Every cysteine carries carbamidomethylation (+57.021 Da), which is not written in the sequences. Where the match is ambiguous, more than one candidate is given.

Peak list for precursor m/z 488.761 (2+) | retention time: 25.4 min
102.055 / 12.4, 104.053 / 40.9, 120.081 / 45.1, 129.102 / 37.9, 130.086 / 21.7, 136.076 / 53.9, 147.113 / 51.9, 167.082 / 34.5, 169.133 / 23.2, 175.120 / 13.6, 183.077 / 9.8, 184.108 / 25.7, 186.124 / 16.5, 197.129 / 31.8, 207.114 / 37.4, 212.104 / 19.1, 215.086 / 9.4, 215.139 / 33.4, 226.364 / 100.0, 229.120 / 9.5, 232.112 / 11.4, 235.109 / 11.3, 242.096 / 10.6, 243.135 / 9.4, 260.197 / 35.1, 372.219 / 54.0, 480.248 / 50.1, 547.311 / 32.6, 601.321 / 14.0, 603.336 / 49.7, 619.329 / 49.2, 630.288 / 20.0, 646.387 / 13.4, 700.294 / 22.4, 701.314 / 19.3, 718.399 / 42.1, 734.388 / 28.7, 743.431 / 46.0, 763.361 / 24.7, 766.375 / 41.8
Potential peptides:
1) ELMSQQLK, 95%
Modifications: none; Monoisotopic mass: 975.5059 Da; Protein: Phosphatidylinositol-3,5-bisphosphate 3-phosphatase MTMR4 (MTMR4, Q9NYA4); Neutral mass: 975.507 Da
Fragment ions: {"y1": 147.113, "parent-NH3++": 480.248, "immonium M": 104.053, "y1-H2O": 129.102, "y2": 260.197, "a2": 215.139, "y6": 734.388, "b6-NH3": 700.294, "y1-NH3": 130.086, "a1": 102.055, "b2": 243.135}

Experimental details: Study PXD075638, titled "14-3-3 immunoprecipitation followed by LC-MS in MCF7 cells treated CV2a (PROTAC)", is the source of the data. The sample was obtained from Homo sapiens. Sample details: strain: MCF7; material: cells; extract: pan-14-3-3 immunoprecipitation. The protein sample was treated with trypsin for digestion. Fragment spectra were generated by HCD and measured on Orbitrap Exploris 480.